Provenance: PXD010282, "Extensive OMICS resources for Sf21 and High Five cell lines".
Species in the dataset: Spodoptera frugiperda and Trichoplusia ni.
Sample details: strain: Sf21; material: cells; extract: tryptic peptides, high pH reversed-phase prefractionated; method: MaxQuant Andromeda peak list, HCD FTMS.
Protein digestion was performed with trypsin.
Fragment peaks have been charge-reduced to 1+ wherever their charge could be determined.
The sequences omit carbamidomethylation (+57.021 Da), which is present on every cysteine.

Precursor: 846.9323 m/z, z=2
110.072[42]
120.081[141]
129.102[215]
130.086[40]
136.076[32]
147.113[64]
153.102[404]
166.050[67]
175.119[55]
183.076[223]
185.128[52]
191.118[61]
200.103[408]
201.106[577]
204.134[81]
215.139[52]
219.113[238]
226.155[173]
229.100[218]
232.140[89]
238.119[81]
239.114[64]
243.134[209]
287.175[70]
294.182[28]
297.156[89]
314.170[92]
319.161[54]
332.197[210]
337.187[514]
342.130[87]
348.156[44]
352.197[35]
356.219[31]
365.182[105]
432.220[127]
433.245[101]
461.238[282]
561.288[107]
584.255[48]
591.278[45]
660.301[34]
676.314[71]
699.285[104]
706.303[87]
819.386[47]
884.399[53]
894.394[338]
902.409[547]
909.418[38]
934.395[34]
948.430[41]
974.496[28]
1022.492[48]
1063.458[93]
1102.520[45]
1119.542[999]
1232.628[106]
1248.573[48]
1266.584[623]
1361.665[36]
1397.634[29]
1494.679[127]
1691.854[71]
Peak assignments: [(175.119, "y1 +R"), (232.140, "y2 +G"), (432.220, "y4 +AE"), (894.394, "y8"), (1022.492, "y9 +K"), (1119.542, "y10 +P"), (1232.628, "y11 +I"), (1361.665, "y12 +E"), (219.113, "b2 +FA"), (332.197, "b3 +L"), (461.238, "b4 +E"), (1102.520, "y10-NH3"), (191.118, "a2"), (433.245, "a4"), (314.170, "internal ALE"), (348.156, "internal PSY"), (356.219, "internal LEI"), (120.081, "immonium F"), (136.076, "immonium Y")]
Rank 1: FALEIPKPSYDAEGR
How sure: 0.99
PTMs: none; Molecular formula: C77H117N19O24; Error: -1.1 ppm; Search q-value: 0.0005; Precursor neutral mass: 1691.850 Da